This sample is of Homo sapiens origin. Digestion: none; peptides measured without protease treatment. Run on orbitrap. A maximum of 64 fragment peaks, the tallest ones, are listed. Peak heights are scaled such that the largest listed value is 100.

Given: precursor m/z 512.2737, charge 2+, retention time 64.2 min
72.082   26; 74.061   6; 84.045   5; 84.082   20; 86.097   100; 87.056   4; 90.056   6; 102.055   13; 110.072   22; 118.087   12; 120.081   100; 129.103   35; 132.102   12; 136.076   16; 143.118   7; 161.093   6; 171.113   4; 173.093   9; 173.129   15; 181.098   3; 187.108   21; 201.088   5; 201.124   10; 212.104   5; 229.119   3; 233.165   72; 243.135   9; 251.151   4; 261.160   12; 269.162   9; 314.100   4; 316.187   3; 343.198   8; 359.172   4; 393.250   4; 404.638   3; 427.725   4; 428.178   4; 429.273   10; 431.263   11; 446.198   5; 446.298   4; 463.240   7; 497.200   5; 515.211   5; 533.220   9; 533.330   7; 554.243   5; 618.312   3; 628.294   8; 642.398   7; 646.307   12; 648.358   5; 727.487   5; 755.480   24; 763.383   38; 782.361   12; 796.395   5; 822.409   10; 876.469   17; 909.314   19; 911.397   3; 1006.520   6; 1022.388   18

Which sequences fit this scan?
{"FLDDSKSLV": "99%"}

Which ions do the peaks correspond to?
120.08 Imm-F, 86.10 Imm-L/I, 233.17 a2, 763.38 y7, 72.08 Imm-V, 84.08 Imm-K-NH3, 876.47 y8, 173.13 internal SL-CO, 261.16 b2, 118.09 y1, 429.27 y4-NH3, 201.12 internal SL, 533.33 y5, 648.36 y6, 446.30 y4, 229.12 internal LD